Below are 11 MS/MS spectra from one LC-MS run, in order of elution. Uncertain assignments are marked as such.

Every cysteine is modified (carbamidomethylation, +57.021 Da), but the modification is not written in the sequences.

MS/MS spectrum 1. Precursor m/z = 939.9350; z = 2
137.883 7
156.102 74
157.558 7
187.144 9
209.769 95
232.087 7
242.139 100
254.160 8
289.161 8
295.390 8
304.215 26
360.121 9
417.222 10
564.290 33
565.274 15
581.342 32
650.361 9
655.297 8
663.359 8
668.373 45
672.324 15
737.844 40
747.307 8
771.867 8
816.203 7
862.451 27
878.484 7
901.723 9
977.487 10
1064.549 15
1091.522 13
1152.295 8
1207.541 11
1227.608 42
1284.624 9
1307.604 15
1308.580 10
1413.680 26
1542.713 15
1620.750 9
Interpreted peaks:
289.161 y_2
417.222 y_3
564.290 y_4
663.359 y_5
862.451 y_7
977.487 y_8
1091.522 y_9
1307.604 y_11
655.297 b_6-H2O
187.144 a_2
Assignment: TLN[+0.9840]NQTDNN[+0.9840]QAVFQNR (low, 45%); TLNN[+0.9840]QTDNN[+0.9840]QAVFQNR (low, 40%); TLNNQ[+0.9840]TDNN[+0.9840]QAVFQNR (very low, 5%)
Too few site-determining ions to place the modification firmly.
From protein: Slr1841 protein (slr1841, P73409)
Species: Synechocystis sp.

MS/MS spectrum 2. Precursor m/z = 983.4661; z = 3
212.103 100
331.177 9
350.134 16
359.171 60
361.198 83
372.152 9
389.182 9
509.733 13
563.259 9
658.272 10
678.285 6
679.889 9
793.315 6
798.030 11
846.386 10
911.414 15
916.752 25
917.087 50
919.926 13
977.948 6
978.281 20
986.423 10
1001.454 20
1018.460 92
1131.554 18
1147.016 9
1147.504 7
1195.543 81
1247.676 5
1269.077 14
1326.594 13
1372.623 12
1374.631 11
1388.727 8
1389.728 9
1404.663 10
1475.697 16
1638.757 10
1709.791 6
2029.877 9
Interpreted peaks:
361.198 y_2
563.259 y_4
678.285 y_5
793.315 y_6
1018.460 y_8
509.733 y_8^2
1131.554 y_9
1404.663 y_11
1475.697 y_12
1638.757 y_13
1709.791 y_14
919.926 y_15^2
1001.454 y_16^2
1147.016 y_18^2
1195.543 y_19^2
1269.077 y_20^2
1374.631 y_22^2
916.752 y_22^3
911.414 y_15-NH3^2
212.103 internal-PN
359.171 internal-PNF
389.182 internal-PYQ
658.272 internal-PKDDSD
917.087 y_22^3+i
Assignment: VVPNFPYQYEAYACLLPKDDSDWR as its M+2 isotope (high, 99%)
Modifications: only the fixed ones
Calculated monoisotopic mass: 2945.3694 Da
Intensity explained: 81%
Cleavages seen: 16 of 23
From protein: Sll0224 protein (sll0224, P72707)
Species: Synechocystis sp.

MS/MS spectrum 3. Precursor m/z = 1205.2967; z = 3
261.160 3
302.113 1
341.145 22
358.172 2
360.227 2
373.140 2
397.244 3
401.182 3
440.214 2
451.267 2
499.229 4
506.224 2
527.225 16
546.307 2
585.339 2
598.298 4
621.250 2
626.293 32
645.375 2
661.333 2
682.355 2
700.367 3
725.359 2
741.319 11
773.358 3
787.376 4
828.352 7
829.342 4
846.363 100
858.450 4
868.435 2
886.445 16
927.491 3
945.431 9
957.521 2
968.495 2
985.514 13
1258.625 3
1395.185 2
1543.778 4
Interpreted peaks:
451.267 y_3
661.333 y_11^2
725.359 y_12^2
1258.625 y_22^2
1395.185 y_25^2
1543.778 y_28^2
397.244 b_4-H2O
Assignment: LSLTLPTVTTAPDSPSLVFSHQQLEQSLGN[+0.9840]YLR (low, 40%); LSLTLPTVTTAPDSPSLVFSHQQLEQ[+0.9840]SLGNYLR (very low, 5%); LSLTLPTVTTAPDSPSLVFSHQ[+0.9840]QLEQSLGNYLR (very low, 5%); LSLTLPTVTTAPDSPSLVFSHQQ[+0.9840]LEQSLGNYLR (very low, 5%)
Too few site-determining ions to place the modification firmly.

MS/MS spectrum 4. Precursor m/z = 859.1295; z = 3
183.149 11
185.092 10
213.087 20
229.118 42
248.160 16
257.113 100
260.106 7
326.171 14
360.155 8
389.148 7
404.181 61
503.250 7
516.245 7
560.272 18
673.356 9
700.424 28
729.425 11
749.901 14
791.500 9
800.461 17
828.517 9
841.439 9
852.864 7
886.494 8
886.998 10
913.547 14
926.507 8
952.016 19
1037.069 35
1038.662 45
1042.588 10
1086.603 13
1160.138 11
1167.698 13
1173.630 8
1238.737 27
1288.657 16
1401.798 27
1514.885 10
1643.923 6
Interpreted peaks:
248.160 y_2
700.424 y_6
828.517 y_7
1038.662 y_9
1167.698 y_10
1238.737 y_11
1401.798 y_12
1514.885 y_13
1643.923 y_14
886.494 y_15^2
952.016 y_16^2
1037.069 y_18^2
1086.603 y_19^2
1160.138 y_20^2
257.113 b_2
404.181 b_3
503.250 b_4
560.272 b_5
673.356 b_6
229.118 a_2
260.106 internal-MQ
389.148 internal-MQE
886.998 y_15^2+i
Assignment: [+26.0157]-TEFVGLMQELYAEPIKPELITK (fairly high, 85%)
Modifications: an acetaldehyde adduct on the N-terminus
Calculated monoisotopic mass: 2574.3655 Da
Intensity explained: 73%
Cleavages seen: 15 of 21
From protein: IMP dehydrogenase subunit (guaB, P73853)
Species: Synechocystis sp.

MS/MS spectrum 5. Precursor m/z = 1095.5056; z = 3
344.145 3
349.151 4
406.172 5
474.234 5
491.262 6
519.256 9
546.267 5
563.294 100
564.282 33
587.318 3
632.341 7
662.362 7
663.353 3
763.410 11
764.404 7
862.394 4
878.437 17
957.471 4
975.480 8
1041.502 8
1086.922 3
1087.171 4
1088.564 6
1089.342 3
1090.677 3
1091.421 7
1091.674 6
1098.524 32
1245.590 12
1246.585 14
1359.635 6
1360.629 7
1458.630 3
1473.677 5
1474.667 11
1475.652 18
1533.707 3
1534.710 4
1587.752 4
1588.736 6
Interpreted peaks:
563.294 y_4
662.362 y_5
763.410 y_6
878.437 y_7
1041.502 y_8
1098.524 y_9
1245.590 y_10
1359.635 y_11
1474.667 y_12
1587.752 y_13
349.151 b_3
406.172 b_4
519.256 b_5
632.341 b_6
862.394 b_8
975.480 b_9
1088.564 b_10
1533.707 b_14
546.267 y_4-NH3
957.471 b_9-H2O
491.262 a_5
344.145 internal-IDD
1246.585 y_10+i
1360.629 y_11+i
1534.710 b_14+i
Assignment: GYQGLIDDLLNSDEYLN[+0.9840]NFGYDTVPYQR as its M+1 isotope (low, 50%); GYQGLIDDLLNSDEYLN[+0.9840]N[+0.9840]FGYDTVPYQR (very low, 20%); GYQGLIDDLLNSDEYLNN[+0.9840]FGYDTVPYQR as its M+1 isotope (very low, 20%)
Deamidation and a 13C precursor both add about 1 Da.
From protein: Phycobilisome rod-core linker polypeptide CpcG (cpcG, P73093)
Species: Synechocystis sp.

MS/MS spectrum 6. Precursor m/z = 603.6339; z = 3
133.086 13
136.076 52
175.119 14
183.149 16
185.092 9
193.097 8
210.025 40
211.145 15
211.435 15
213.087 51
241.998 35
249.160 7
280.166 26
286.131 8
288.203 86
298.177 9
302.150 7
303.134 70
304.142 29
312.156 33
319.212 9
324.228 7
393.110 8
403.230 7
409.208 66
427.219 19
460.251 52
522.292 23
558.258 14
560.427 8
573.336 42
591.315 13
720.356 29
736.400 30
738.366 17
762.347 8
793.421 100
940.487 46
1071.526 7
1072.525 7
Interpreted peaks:
175.119 y_1
288.203 y_2
403.230 y_3
460.251 y_4
573.336 y_5
736.400 y_6
793.421 y_7
940.487 y_8
1071.526 y_9
213.087 b_2
312.156 b_3
409.208 b_4
522.292 b_5
738.366 b_7
591.315 b_6-H2O
720.356 b_7-H2O
185.092 a_2
183.149 internal-PL-CO
211.145 internal-PL
280.166 internal-PLS-H2O
298.177 internal-PLS
427.219 internal-PLSE
558.258 internal-PLSEM
136.076 imm Y
1072.525 y_9+i
Assignment: [+26.0157]-ADVPLSEMFGYIGDLR (fairly high, 90%)
Modifications: an acetaldehyde adduct on the N-terminus
Calculated monoisotopic mass: 1807.8815 Da
Intensity explained: 74%
Cleavages seen: 13 of 15
From protein: Elongation factor G 1 (fusA, P28371)
Species: Synechocystis sp.

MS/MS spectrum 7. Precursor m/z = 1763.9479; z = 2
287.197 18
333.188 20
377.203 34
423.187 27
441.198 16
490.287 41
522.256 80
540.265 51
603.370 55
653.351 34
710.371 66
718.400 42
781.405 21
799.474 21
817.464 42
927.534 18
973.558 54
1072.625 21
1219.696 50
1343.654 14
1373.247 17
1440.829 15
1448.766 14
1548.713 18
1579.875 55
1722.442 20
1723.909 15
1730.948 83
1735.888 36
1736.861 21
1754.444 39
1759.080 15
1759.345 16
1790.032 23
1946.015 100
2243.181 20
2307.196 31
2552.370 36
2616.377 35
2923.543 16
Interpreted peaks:
377.203 y_3
490.287 y_4
603.370 y_5
718.400 y_6
817.464 y_7
973.558 y_9
1072.625 y_10
1219.696 y_11
1448.766 y_13
1735.888 y_16
1946.015 y_18
2923.543 b_28
441.198 b_4-NH3
540.265 b_5-NH3
653.351 b_6-NH3
710.371 b_7-NH3
781.405 b_8-NH3
1754.444 parent-H2O^2
Assignment: QVETVLGAKPLVMTLPIGTENDFVGVVDILTEK as its M+1 isotope (medium, 70%); Q[+0.9840]VETVLGAKPLVMTLPIGTENDFVGVVDILTEK (very low, 20%)
Deamidation and a 13C precursor both add about 1 Da.
From protein: Elongation factor G 1 (fusA, P28371)
Species: Synechocystis sp.

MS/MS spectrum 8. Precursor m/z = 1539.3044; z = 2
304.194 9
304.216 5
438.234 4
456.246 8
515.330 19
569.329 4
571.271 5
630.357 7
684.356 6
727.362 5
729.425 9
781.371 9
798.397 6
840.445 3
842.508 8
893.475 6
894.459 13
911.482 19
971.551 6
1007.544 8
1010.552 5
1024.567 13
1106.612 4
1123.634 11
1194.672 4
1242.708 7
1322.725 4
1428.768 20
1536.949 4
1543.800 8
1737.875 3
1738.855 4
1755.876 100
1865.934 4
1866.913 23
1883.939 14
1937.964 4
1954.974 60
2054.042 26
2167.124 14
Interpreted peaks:
515.330 y_4
630.357 y_5
729.425 y_6
842.508 y_7
971.551 y_8
1242.708 y_11
1428.768 y_13
1543.800 y_14
1755.876 y_16
1883.939 y_17
1954.974 y_18
2054.042 y_19
2167.124 y_20
456.246 b_5
569.329 b_6
684.356 b_7
798.397 b_8
911.482 b_9
1024.567 b_10
1123.634 b_11
1194.672 b_12
1322.725 b_13
1737.875 y_16-H2O
1738.855 y_16-NH3
1865.934 y_17-H2O
1866.913 y_17-NH3
438.234 b_5-H2O
781.371 b_8-NH3
893.475 b_9-H2O
894.459 b_9-NH3
1007.544 b_10-NH3
1106.612 b_11-NH3
Assignment: ALGVDIDNLLVAQPDN[+0.9840]GESALEIVDQLVR (high, 99%)
Modifications: deamidation on N16
Calculated monoisotopic mass: 3076.5928 Da
Intensity explained: 91%
Cleavages seen: 17 of 28
From protein: Protein RecA (recA, P74737)
Species: Synechocystis sp.

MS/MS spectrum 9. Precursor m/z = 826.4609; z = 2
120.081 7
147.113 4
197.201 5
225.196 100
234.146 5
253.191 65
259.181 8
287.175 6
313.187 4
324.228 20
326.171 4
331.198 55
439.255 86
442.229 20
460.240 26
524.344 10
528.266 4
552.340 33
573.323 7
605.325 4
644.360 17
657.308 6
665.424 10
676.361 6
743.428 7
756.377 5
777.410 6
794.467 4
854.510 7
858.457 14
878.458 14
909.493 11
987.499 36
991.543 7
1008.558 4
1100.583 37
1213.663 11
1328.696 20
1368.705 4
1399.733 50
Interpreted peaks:
147.113 y_1
234.146 y_2
331.198 y_3
460.240 y_4
573.323 y_5
644.360 y_6
743.428 y_7
858.457 y_8
987.499 y_9
1100.583 y_10
1213.663 y_11
1328.696 y_12
1399.733 y_13
253.191 b_2
324.228 b_3
439.255 b_4
552.340 b_5
665.424 b_6
794.467 b_7
909.493 b_8
1008.558 b_9
313.187 y_3-H2O
442.229 y_4-H2O
225.196 a_2
524.344 a_5
Assignment: [+26.0157]-ILADLLEDVAIEPSK (medium, 80%)

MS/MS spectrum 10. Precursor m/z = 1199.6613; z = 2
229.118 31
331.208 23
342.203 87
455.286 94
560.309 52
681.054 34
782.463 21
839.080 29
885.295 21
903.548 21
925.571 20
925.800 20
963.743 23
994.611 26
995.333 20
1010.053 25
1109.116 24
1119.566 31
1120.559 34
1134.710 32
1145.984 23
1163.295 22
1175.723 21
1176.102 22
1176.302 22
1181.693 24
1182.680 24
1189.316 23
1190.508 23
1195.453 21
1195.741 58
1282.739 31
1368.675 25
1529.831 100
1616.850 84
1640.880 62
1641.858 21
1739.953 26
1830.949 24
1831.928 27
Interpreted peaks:
1119.566 y_11
1529.831 y_15
1616.850 y_16
1830.949 y_18
229.118 b_2
342.203 b_3
455.286 b_4
782.463 b_7
Assignment: DILLLDVSPLSLGVETLGGVMT[+27.9949]K (very low, 20%); DILLLDVSPLSLGVET[+27.9949]LGGVMTK (very low, 15%)
Too few site-determining ions to place the modification firmly.

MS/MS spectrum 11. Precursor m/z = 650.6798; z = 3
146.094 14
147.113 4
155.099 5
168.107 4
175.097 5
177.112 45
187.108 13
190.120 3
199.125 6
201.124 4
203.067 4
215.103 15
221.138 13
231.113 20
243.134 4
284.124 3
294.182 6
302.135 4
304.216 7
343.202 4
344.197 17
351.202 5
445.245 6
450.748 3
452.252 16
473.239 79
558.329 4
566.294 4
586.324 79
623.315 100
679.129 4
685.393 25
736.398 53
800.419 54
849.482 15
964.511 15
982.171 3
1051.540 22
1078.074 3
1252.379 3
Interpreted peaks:
147.113 y_1
294.182 y_2
351.202 y_3
452.252 y_4
566.294 y_5
623.315 y_6
736.398 y_7
849.482 y_8
964.511 y_9
1051.540 y_10
231.113 b_2
344.197 b_3
473.239 b_4
586.324 b_5
685.393 b_6
800.419 b_7
445.245 a_4
558.329 a_5
187.108 internal-VS
203.067 internal-SD
215.103 internal-VD
243.134 internal-LE
284.124 internal-DVS-H2O
302.135 internal-DVS
Assignment: [+26.0157]-FGLELVDVSDLLGNTGFK (fairly high, 90%)
Modifications: an acetaldehyde adduct on the N-terminus
Calculated monoisotopic mass: 1949.0146 Da
Intensity explained: 82%
Cleavages seen: 16 of 17
From protein: Aspartate--tRNA(Asp/Asn) ligase (aspS, P73851)
Species: Synechocystis sp.

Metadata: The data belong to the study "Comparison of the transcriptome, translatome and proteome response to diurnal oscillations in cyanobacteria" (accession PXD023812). Source species: Synechocystis sp. PCC 6803 substr. GT-I. Sample details: strain: PCC 6803 substrain GT-I; material: cells; medium: BG-11; setting: turbidostat photobioreactor, artificial day-night light regime, 7% CO2. The digesting enzyme was trypsin. Instrument: Q Exactive HF, HCD.